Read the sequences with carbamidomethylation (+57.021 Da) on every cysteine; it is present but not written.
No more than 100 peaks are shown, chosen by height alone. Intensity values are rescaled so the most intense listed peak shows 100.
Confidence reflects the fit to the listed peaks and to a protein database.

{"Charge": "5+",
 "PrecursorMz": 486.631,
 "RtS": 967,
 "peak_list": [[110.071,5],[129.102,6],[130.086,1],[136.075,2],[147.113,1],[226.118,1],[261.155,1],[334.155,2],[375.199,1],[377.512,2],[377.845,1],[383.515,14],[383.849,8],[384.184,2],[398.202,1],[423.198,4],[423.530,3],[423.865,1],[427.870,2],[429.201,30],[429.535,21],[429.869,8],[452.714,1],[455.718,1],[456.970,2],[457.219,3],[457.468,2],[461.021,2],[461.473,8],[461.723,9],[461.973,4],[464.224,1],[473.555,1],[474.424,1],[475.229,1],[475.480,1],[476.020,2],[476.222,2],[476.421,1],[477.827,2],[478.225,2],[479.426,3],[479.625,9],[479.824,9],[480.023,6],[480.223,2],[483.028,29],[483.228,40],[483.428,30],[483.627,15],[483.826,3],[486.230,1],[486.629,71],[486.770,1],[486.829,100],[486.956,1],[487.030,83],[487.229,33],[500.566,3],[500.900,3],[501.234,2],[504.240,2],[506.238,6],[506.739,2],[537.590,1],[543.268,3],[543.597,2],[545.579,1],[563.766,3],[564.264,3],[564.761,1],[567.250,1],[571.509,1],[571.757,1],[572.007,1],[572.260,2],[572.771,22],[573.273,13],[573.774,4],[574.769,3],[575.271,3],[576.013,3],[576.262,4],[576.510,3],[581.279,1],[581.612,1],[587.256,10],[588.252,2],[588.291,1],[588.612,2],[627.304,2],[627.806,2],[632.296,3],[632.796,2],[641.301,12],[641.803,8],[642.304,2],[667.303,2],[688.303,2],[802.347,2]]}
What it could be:
- ERWDTNKVDHHTDKYENNK (99%)
Modified residues: none
Formula: C103H153N33O36
Monoisotopic mass: 2428.1156 Da
Share of listed intensity explained: 85%
Bond coverage: 14 of 18
Source protein: Coagulation factor XIII A chain (F13A1, P00488)
Taxon: Homo sapiens
Order taken from the database: E1-D4, V8-D9
Ion assignments: 110.071 -> H immonium; 129.102 -> y1-H2O; 130.086 -> y1-NH3; 136.075 -> Y immonium; 147.113 -> y1; 261.155 -> y2; 334.155 -> y5^2; 375.199 -> y3; 383.515 -> y9^3; 383.849 -> y9^3 13C; 384.184 -> y9^3 13C2; 398.202 -> y6^2; 427.870 -> b10^3; 429.201 -> y10^3; 429.535 -> y10^3 13C; 429.869 -> y10^3 13C2; 455.718 -> y7^2; 473.555 -> b11^3; 483.028 -> precursor-H2O^5; 483.228 -> precursor-NH3^5; 483.428 -> precursor-NH3^5 13C; 483.627 -> precursor-NH3^5 13C2; 483.826 -> precursor-NH3^5 13C3; 486.230 -> y4-H2O; 486.629 -> precursor^5; 486.829 -> precursor^5 13C; 487.030 -> precursor^5 13C2; 487.229 -> precursor^5 13C3; 500.566 -> y12^3; 500.900 -> y12^3 13C; 501.234 -> y12^3 13C2; 504.240 -> y4; 506.238 -> y8^2; 506.739 -> y8^2 13C; 543.268 -> y13^3; 543.597 -> y13^3 13C; 545.579 -> b13^3; 563.766 -> b9-H2O^2; 564.264 -> b9-H2O^2 13C; 564.761 -> b9-H2O^2 13C2; 572.771 -> b9^2; 573.273 -> b9^2 13C; 573.774 -> b9^2 13C2; 574.769 -> y9^2; 575.271 -> y9^2 13C; 581.279 -> y14^3; 581.612 -> y14^3 13C; 587.256 -> b4; 632.296 -> b10-H2O^2; 632.796 -> b10-H2O^2 13C; 641.301 -> b10^2; 641.803 -> b10^2 13C; 642.304 -> b10^2 13C2; 667.303 -> y5; 688.303 -> b5; 802.347 -> b6

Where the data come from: Sample source (organism): Homo sapiens. Recorded for this sample: clinical group: histologically normal; time: fetal; material: placenta; extract: SDS-PAGE gel protein fractionation; method: gel fractionation, LTQ Orbitrap Velos; fraction: 07. The peptides result from digestion with trypsin. Precursor fragmentation: HCD.